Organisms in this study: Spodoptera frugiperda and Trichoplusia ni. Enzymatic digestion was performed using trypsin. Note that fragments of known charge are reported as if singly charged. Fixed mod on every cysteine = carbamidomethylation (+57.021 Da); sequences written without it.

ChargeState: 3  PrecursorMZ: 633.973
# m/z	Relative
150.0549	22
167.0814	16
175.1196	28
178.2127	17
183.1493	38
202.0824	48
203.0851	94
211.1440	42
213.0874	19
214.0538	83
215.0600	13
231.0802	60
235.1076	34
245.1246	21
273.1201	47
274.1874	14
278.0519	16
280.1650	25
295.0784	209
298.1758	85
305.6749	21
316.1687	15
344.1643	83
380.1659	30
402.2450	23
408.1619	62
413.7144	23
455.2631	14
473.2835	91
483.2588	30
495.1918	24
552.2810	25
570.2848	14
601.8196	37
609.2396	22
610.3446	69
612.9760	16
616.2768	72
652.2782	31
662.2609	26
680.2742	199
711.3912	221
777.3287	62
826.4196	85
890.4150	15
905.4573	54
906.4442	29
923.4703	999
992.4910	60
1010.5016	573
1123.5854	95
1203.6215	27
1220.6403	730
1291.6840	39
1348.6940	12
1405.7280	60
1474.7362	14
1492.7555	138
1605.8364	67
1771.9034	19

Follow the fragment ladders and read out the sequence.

Taking the precursor at m/z 633.973 with its charge of 3+, we get a neutral mass of 1898.897 Da.

y series, read from the C-terminus, starting from water plus a proton (19.018):
y1 175.1196: +156.1018 = R
y2 274.1874: +99.0678 = V
y3 402.2450: +128.0576 = Q
y4 473.2835: +71.0385 = A
y5 610.3446: +137.0611 = H
y6 711.3912: +101.0466 = T
y7 826.4196: +115.0284 = D
y8 923.4703: +97.0507 = P
y9 1010.5016: +87.0313 = S
y10 1123.5854: +113.0838 = L/I
y11 1220.6403: +97.0549 = P
y12 1291.6840: +71.0437 = A
y13 1348.6940: +57.0100 = G
y14 1405.7280: +57.0340 = G
y15 1492.7555: +87.0275 = S
y16 1605.8364: +113.0809 = L/I
Remaining mass between the last y ion and MH+: 294.07 = tentatively M(+15.99) + M(+15.99)

Beginning at a proton (1.007), read the b ions from the N-terminus:
b2 295.0784: +294.0711 = tentatively M(+15.99) + M(+15.99)
b3 408.1619: +113.0835 = L/I
b4 495.1918: +87.0299 = S
b ion 609.2396: +114.0478 = tentatively N, or G + G
b ion 680.2742: +71.0346 = A
b ion 777.3287: +97.0545 = P
b ion 890.4150: +113.0863 = L/I

The steps fix <294.0711>LSGGAPLSPDTHAQVR, where a mass stands for residues that they leave open. L is written for L/I.

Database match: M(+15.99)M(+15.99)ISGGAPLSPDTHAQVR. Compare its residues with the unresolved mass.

Gap 294.0711 -> M(+15.99)M(+15.99) (294.071)
Total: 1898.898 Da calculated, 1898.897 Da from the precursor.

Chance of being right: 99%
Ion assignments: 175.12 = y1+; 183.15 = internal PL-CO; 202.08 = internal SGG; 211.14 = internal PL; 213.09 = internal PD; 231.08 = b2-CH4SO+; 273.12 = internal SGGA; 274.19 = y2+; 280.17 = internal PLS-H2O; 295.08 = b2+; 298.18 = internal PLS; 305.67 = y5++; 344.16 = b3-CH4SO+; 380.17 = a3+; 402.25 = y3+; 408.16 = b3+; 413.71 = y7++; 473.28 = y4+; 495.19 = b4+; 601.82 = y11-H2O++; 609.24 = b6+; 610.34 = y5+; 616.28 = b7-CH4SO+; 652.28 = a7+; 662.26 = b7-H2O+; 680.27 = b7+; 711.39 = y6+; 777.33 = b8+; 826.42 = y7+; 890.42 = b9+; 905.46 = y8-H2O+; 906.44 = y8-NH3+; 923.47 = y8+; 992.49 = y9-H2O+; 1010.50 = y9+; 1123.59 = y10+; 1203.62 = y11-NH3+; 1220.64 = y11+; 1291.68 = y12+; 1348.69 = y13+; 1405.73 = y14+; 1474.74 = y15-H2O+; 1492.76 = y15+; 1605.84 = y16+